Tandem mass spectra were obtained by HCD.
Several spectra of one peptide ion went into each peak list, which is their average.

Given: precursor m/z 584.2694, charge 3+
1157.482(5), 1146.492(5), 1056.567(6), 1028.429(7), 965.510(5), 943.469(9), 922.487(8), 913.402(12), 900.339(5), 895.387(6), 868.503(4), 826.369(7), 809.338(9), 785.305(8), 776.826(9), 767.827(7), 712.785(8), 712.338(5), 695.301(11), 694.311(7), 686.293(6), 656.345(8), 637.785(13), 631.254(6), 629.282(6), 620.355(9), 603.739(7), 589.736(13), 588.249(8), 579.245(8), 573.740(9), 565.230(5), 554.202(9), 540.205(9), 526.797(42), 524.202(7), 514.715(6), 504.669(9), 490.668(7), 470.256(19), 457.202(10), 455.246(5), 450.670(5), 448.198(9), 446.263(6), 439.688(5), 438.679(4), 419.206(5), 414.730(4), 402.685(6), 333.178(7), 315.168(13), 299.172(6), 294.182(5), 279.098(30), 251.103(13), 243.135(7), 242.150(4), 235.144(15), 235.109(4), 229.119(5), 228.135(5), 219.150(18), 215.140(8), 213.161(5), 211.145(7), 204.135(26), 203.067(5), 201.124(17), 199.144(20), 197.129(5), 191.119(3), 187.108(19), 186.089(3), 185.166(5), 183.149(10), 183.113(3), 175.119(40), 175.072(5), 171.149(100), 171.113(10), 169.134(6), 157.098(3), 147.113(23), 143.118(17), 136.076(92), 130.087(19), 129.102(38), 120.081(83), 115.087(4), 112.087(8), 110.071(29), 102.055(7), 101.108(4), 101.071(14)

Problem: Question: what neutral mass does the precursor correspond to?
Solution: First m/z − 1.00728, then × 3: 1749.786 Da.

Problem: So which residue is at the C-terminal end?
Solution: It is lysine (K).

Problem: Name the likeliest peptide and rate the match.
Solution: VVYDVFDSNEVLEGK with a potassium ion in place of a proton (+37.956 Da); the site is not settled
How sure: 0.99
Other candidates: none

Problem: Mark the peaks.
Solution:
101.108,imm. K
102.055,imm. E
120.081,imm. F
129.102,y1-H2O
130.087,y1-NH3
136.076,imm. Y
147.113,y1
171.149,a2
175.072,int. DS-CO
185.166,int. VL-CO
187.108,y2-NH3
199.144,b2
203.067,int. DS
204.135,y2
213.161,int. VL
215.140,int. LE-CO
243.135,int. LE
251.103,int. YD-CO
279.098,int. YD
315.168,y3-H2O
333.178,y3
446.263,y4
448.198,y8-H2O(2+)
457.202,y8(2+)
514.715,y9(2+)
579.245,y10-H2O(2+)
588.249,y10(2+)
629.282,y11-NH3(2+)
637.785,y11(2+)
686.293,y12-H2O(2+)
694.311,y6-H2O
695.301,y12(2+)
712.338,y6
767.827,y13-H2O(2+)
776.826,y13(2+)
809.338,y7-NH3
826.369,y7
895.387,y8-H2O
913.402,y8
1028.429,y9
1157.482,y10-H2O

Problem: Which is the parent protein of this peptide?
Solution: Putrescine-binding periplasmic protein PotF (potF, P31133), residues 57 to 71.

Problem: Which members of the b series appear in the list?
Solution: b2.

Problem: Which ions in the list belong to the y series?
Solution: y1, y2, y3, y4, y6, y7, y8, y9, y10, y11, y12 and y13.

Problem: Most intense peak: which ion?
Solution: m/z 171.149 corresponds to a2, i.e. the first 2 residues (VV), charge 1+, minus CO.